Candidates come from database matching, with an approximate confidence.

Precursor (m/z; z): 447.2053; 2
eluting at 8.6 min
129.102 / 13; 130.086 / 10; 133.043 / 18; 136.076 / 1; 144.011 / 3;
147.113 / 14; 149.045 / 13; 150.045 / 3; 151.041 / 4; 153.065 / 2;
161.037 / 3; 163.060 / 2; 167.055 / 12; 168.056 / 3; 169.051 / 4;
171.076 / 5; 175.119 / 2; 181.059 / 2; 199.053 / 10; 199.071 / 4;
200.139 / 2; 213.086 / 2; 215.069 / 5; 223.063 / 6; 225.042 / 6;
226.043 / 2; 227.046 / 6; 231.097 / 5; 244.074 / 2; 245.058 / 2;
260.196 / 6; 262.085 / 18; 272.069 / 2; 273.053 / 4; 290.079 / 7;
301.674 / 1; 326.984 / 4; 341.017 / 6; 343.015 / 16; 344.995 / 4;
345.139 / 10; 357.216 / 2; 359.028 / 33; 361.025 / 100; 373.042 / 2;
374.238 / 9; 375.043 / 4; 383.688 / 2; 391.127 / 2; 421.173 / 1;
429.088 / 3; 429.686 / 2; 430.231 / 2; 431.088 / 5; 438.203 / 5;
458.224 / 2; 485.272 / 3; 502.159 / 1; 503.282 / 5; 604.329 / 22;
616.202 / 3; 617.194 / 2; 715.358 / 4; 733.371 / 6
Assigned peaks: y1-H2O 129.102, y1-NH3 130.086, a1 133.043, y1 147.113, y2 260.196, a2 262.085, b2-H2O 272.069, b2 290.079, internal TEN 345.139, y3-NH3 357.216, y3 374.238, b3 391.127, prec-H2O++ 438.203, internal TENI 458.224, y4-H2O 485.272, b4-H2O 502.159, y4 503.282, y5 604.329, b5-H2O 616.202, y6-H2O 715.358, y6 733.371
Ranked matches:
- C(+57.02)ETENIK (0.99)
Chemical formula: C35H60N10O15S | Monoisotopic mass: 892.3960 Da | Mass error: +0.0 ppm | Explained intensity: 35% | Bond coverage: 6 of 6 | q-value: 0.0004 | Organism: Mus musculus | Precursor neutral mass: 892.396 Da

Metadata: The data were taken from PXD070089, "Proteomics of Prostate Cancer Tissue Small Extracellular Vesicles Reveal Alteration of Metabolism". Organism(s): Mus musculus. The sample: material: prostate tissue small extracellular vesicles; extract: ultracentrifugation with iodixanol density cushion. The protease here was trypsin. Fragment spectra were generated by HCD and measured on Q Exactive HF.